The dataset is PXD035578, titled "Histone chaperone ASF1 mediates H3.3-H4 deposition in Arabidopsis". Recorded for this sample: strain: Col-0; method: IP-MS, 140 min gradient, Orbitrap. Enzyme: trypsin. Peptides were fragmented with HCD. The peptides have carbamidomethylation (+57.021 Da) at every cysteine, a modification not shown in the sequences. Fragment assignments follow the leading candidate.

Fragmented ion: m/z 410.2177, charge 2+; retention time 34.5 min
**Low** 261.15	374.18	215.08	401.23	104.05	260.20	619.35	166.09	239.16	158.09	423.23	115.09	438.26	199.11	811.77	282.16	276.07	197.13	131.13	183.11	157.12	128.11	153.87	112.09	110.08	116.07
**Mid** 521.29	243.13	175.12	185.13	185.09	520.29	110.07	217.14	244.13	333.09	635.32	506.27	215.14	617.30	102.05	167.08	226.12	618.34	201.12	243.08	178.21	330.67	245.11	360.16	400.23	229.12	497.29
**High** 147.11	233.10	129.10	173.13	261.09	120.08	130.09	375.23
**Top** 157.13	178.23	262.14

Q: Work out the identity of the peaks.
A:
y_1 +K: 147.11
y_2 +D: 262.14
y_3 +I: 375.23
y_4 +M: 506.27
y_5 +E: 635.32
b_2 +AL: 185.13
y_1-H2O: 129.10
y_1-NH3: 130.09
y_2-H2O: 244.13
y_2-NH3: 245.11
y_5-H2O: 617.30
a_2: 157.13
int(MID): 360.16
int(LEM): 374.18
E immonium: 102.05
M immonium: 104.05

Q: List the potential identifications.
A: ALEMIDK
Confidence: 95%

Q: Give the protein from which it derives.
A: Protein MAK16 homolog (At1g23280, F4I4Q1), residues 89 to 95; it is shared, with other genes numbering 3.

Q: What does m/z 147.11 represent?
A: At m/z 147.11 the ion is y_1, which denotes the last residue (K), charge 1+.

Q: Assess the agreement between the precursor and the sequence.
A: The error is +0.1 ppm, given a calculated m/z of 410.2177.

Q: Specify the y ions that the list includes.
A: y1, y2, y3, y4 and y5.